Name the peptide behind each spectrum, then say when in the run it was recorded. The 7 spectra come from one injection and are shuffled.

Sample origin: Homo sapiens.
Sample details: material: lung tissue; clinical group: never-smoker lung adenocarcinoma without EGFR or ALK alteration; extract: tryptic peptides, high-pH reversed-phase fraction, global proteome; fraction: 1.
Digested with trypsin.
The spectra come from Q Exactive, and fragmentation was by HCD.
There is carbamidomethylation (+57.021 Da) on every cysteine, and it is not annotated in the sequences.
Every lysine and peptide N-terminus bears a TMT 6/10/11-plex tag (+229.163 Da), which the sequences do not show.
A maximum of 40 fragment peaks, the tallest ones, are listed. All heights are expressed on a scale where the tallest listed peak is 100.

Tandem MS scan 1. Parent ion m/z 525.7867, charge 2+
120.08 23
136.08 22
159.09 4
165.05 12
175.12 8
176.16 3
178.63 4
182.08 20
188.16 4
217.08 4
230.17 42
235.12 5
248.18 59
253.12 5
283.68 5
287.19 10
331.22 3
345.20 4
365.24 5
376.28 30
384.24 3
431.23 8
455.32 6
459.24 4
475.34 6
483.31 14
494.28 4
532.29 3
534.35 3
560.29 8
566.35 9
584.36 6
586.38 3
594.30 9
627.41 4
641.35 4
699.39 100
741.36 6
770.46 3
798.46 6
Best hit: GPVTDVAY
Reliability: 0.99
Peak annotations:
- b5, 699.39
- tag ion, 230.17
- immonium Y, 136.08
- y1, 182.08
- b3, 483.31
- b1, 287.19
- b4-H2O, 566.35
- a3, 455.32
- b4, 584.36
- b6, 798.46
- y2, 253.12
- internal TD, 217.08
- a6, 770.46
- b2, 384.24
tR = 137.1 min

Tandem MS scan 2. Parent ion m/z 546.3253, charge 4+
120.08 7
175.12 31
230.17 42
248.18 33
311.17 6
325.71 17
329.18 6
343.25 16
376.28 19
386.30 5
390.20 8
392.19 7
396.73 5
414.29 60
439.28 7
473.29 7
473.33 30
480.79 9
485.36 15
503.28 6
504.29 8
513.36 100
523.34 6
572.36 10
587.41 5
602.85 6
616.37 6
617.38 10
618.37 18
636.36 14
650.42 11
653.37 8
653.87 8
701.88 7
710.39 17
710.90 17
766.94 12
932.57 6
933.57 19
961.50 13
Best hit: LAVHLNTLLGERPVQHR
Reliability: 0.99
Peak annotations:
- b3, 513.36
- b2, 414.29
- tag ion, 230.17
- y1, 175.12
- b4++, 325.71
- y12++ isotope, 710.90
- y12++, 710.39
- b1, 343.25
- a3, 485.36
- y5, 636.36
- y8-NH3, 961.50
- y13++, 766.94
- b4, 650.42
- b7-H2O++, 480.79
- y11++ isotope, 653.87
- y11++, 653.37
- y12-NH3++, 701.88
- b6++, 439.28
- y10++, 602.85
- internal LNT-H2O, 311.17
- internal LNT, 329.18
- a2, 386.30
- y6++, 396.73
tR = 126.7 min

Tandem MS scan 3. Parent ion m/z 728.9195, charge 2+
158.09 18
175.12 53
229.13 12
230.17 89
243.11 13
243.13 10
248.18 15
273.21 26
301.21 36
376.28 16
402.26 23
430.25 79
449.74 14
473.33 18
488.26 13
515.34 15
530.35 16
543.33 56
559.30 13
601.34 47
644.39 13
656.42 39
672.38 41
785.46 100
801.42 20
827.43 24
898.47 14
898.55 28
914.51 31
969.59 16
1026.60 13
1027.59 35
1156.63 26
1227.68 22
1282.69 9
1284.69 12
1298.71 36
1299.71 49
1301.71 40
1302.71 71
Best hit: AEILELAGNAAR
Reliability: 0.99
Peak annotations:
- b5, 785.46
- tag ion, 230.17
- b2, 430.25
- b3, 543.33
- y1, 175.12
- y7, 672.38
- b4, 656.42
- b1, 301.21
- y10, 1027.59
- y9, 914.51
- b6, 898.55
- a1, 273.21
- y11, 1156.63
- a2, 402.26
- y8, 801.42
- y1-NH3, 158.09
- b7, 969.59
- a3, 515.34
- b8, 1026.60
- y5, 488.26
- internal AGN, 243.11
- y6, 559.30
- y2-NH3, 229.13
- internal EI, 243.13
tR = 152.7 min

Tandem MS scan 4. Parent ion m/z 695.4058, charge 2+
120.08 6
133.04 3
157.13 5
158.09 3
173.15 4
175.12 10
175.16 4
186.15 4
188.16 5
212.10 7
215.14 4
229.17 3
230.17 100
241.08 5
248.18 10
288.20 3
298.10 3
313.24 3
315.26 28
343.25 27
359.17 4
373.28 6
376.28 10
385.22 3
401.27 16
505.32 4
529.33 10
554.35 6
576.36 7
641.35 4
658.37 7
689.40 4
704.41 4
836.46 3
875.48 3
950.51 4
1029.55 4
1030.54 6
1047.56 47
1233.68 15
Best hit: LPNFSSLNLR
Reliability: 0.99
Peak annotations:
- tag ion, 230.17
- y9, 1047.56
- a1, 315.26
- b1, 343.25
- y1, 175.12
- y9-NH3, 1030.54
- b3, 554.35
- immonium F, 120.08
- y6, 689.40
- y8, 950.51
- internal PNF, 359.17
- y9-H2O, 1029.55
- y2, 288.20
- y3-NH3, 385.22
- b6, 875.48
- y1-NH3, 158.09
- y7, 836.46
tR = 160.2 min

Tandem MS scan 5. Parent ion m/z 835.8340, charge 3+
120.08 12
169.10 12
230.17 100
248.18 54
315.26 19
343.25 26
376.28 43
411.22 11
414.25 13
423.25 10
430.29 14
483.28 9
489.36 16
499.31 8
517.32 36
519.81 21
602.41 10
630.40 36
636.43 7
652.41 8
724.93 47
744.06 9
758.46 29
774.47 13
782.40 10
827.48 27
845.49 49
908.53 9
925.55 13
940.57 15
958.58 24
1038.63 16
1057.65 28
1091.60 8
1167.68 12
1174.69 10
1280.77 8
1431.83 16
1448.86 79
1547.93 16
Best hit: ISSIQSIVPALEIANAHRK
Reliability: 0.99
Peak annotations:
- tag ion, 230.17
- y11, 1448.86
- b6, 845.49
- y11++, 724.93
- y1, 376.28
- b3, 517.32
- b4, 630.40
- b5, 758.46
- b8, 1057.65
- b6-H2O, 827.48
- b1, 343.25
- b7, 958.58
- a1, 315.26
- y7, 1038.63
- y12, 1547.93
- y11-NH3, 1431.83
- b7-H2O, 940.57
- b2, 430.29
- y6, 925.55
- y12++, 774.47
- internal PA, 169.10
- y8, 1167.68
- internal PALE, 411.22
- a4, 602.41
- y6-NH3, 908.53
- b3-H2O, 499.31
- y3-NH3, 652.41
- y9, 1280.77
tR = 156.0 min

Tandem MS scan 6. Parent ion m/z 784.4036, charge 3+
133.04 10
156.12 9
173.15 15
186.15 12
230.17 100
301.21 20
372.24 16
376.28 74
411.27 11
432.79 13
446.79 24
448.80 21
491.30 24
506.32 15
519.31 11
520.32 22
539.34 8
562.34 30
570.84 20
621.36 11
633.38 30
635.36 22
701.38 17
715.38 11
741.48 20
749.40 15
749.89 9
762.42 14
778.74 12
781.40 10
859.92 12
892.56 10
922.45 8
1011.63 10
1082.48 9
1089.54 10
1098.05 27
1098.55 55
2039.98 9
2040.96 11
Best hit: YKAAFTECCQ[+0.9840]AADK
Reliability: 0.99
Peak annotations:
- tag ion, 230.17
- y1, 376.28
- y3, 562.34
- y4, 633.38
- b4++, 446.79
- y2, 491.30
- b5++, 520.32
- b7++, 635.36
- b6++, 570.84
- y5, 762.42
- b10++, 859.92
- b3++, 411.27
- b8++, 715.38
- b4, 892.56
- immonium C(cam), 133.04
- y7, 1082.48
- y6, 922.45
tR = 120.2 min

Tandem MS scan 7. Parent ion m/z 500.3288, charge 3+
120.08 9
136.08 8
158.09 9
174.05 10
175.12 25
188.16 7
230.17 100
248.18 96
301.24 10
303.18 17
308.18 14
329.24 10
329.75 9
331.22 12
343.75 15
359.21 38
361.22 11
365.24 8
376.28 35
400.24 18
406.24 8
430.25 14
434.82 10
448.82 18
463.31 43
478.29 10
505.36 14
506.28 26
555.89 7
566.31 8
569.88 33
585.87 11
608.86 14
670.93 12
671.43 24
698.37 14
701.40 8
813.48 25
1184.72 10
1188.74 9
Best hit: VKPLLQ[+0.9840]VSR
Reliability: 0.99
Peak annotations:
- tag ion, 230.17
- b6++, 569.88
- y1, 175.12
- y7, 813.48
- b4++, 448.82
- b2++, 343.75
- b5++, 505.36
- y8++, 585.87
- y3, 361.22
- b1, 329.24
- a1, 301.24
- y1-NH3, 158.09
tR = 125.4 min